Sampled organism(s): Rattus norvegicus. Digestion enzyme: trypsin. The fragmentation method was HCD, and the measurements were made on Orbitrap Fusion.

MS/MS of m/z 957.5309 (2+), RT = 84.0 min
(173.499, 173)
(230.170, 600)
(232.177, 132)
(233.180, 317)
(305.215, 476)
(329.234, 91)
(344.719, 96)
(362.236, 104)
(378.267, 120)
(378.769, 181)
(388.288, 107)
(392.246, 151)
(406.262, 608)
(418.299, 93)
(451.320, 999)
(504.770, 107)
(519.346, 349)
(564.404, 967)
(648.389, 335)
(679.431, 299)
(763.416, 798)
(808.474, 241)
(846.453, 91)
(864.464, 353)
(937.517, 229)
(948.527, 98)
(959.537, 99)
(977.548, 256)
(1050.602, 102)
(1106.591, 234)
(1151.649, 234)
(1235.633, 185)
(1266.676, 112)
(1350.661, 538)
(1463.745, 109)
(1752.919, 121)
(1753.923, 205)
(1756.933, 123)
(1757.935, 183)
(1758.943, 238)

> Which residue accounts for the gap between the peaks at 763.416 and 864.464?
Gap: 101.048 | Match: threonine (T) | Residue mass: 101.048

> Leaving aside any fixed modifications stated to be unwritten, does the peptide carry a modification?
Yes - a TMTpro tag on the N-terminus and a TMTpro tag on K11.

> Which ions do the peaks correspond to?
451.32 (y1); 564.40 (y2); 679.43 (y3); 808.47 (y4); 937.52 (y5); 1050.60 (y6); 1151.65 (y7); 1266.68 (y8); 406.26 (b1); 519.35 (b2); 648.39 (b3); 763.42 (b4); 864.46 (b5); 977.55 (b6); 1106.59 (b7); 1235.63 (b8); 1350.66 (b9); 1463.75 (b10); 846.45 (b5-H2O); 959.54 (b6-H2O); 378.27 (a1); 948.53 (precursor-H2O^2); 305.22 (intact tag)

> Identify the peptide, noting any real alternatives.
  (+304.21)-TLEDTLEEDIK(+304.21): 0.99

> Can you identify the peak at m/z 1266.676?
m/z 1266.676 is labelled y8, which refers to the last 8 residues (DTLEEDIK), charge 1+.

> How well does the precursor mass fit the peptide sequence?
Against the calculated m/z of 957.5318, the error is -0.9 ppm.

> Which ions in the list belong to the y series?
y1, y2, y3, y4, y5, y6, y7 and y8.

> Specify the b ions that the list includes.
b1, b2, b3, b4, b5, b6, b7, b8, b9 and b10.